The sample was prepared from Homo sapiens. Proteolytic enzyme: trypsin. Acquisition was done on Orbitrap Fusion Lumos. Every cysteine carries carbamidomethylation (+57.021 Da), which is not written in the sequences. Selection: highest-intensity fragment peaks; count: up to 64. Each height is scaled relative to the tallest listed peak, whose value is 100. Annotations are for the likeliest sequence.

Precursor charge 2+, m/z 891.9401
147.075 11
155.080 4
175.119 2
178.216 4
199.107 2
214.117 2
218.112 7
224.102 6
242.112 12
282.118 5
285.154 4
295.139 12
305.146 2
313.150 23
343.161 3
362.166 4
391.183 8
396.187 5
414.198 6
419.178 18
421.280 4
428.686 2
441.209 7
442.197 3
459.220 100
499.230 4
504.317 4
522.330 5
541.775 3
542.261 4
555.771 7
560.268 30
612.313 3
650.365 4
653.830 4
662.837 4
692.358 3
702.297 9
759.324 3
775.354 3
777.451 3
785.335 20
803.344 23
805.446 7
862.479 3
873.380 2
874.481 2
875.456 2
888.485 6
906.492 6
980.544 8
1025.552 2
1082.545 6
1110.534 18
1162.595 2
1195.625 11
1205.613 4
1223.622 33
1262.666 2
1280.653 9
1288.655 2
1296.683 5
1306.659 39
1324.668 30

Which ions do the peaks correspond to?
y1 +Q = 147.075 | y2 +A = 218.112 | y3 +S = 305.146 | y4 +G = 362.166 | y5 +P = 459.220 | y6 +T = 560.268 | y10 = 980.544 | b3 +SGH = 282.118 | b4 +H = 419.178 | b7 +PGE = 702.297 | b8 +T = 803.344 | b10^2+ +PP = 499.230 | b11 +L = 1110.534 | b11^2+ = 555.771 | b12 +I = 1223.622 | b12^2+ = 612.313 | b13 +T = 1324.668 | b13^2+ = 662.837 | y5-18 = 441.209 | y5-17 = 442.197 | y6-18 = 542.261 | b8-18 = 785.335 | b12-18 = 1205.613 | b13-18 = 1306.659 | b13-18^2+ = 653.830 | a4 = 391.183 | a8 = 775.354 | a11 = 1082.545 | a12 = 1195.625 | int. PG = 155.080 | int. TP = 199.107 | int. PGS-18 = 224.102 | int. PGS = 242.112 | int. PGSA = 313.150 | int. TPGS = 343.161 | int. PPLI = 421.280 | int. PPLIT = 522.330

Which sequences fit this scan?
SGHHPGETPPLITPGSAQ
Probability correct: 99%
Other candidates: nothing close

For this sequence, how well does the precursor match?
By calculation the m/z is 891.9421, which means an error of -2.3 ppm.

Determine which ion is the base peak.
m/z 459.220 = y5; the last 5 residues (PGSAQ), charge 1+.